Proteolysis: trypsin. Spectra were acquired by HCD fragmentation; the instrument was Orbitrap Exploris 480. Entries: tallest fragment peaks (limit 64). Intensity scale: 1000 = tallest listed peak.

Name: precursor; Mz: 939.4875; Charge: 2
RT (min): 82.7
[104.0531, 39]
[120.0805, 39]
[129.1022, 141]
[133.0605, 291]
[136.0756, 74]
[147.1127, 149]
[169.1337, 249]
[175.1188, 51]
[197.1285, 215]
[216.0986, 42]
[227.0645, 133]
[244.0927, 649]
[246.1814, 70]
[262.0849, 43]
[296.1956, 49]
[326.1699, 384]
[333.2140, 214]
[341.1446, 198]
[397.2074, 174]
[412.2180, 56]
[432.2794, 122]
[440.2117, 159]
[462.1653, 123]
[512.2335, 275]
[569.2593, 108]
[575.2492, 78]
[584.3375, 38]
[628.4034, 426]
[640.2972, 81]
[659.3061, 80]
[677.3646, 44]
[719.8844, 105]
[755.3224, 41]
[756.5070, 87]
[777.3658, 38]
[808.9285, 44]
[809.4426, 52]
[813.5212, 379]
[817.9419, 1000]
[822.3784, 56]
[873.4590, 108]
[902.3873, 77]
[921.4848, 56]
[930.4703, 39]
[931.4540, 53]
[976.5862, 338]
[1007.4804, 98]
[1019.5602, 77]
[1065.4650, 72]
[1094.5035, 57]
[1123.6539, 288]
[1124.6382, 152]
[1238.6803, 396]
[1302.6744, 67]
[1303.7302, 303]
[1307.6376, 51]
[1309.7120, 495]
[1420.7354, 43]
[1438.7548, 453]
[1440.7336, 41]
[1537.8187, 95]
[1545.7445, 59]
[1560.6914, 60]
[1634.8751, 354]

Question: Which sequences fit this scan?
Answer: DQPVEADFYGKPVVSVK
Reliability: almost certain

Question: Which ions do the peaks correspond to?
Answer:
120.0805: immonium F
129.1022: y1-H2O
136.0756: immonium Y
147.1127: y1
169.1337: internal PV-CO
197.1285: internal PV
216.0986: a2
227.0645: b2-NH3
244.0927: b2
246.1814: y2
296.1956: internal PVV
326.1699: internal PVE
333.2140: y3
341.1446: b3
397.2074: internal PVEA
412.2180: a4
432.2794: y4
440.2117: b4
512.2335: internal PVEAD
569.2593: b5
628.4034: y6
640.2972: b6
659.3061: internal PVEADF
719.8844: y13++
755.3224: b7
756.5070: y7
808.9285: y15-H2O++
809.4426: y15-NH3++
813.5212: y8
817.9419: y15++
873.4590: y16-NH3++
902.3873: b8
930.4703: prec-H2O++
976.5862: y9
1065.4650: b9
1123.6539: y10
1238.6803: y11
1309.7120: y12
1420.7354: y13-H2O
1438.7548: y13
1537.8187: y14
1545.7445: b14
1634.8751: y15

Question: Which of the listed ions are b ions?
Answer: b2, b3, b4, b5, b6, b7, b8, b9 and b14.

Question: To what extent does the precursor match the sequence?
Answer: We calculate m/z 939.4858, so the error is +1.8 ppm.

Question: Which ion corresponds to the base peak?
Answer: Ion y15++ is the peak at m/z 817.9419: the last 15 residues (PVEADFYGKPVVSVK), charge 2+.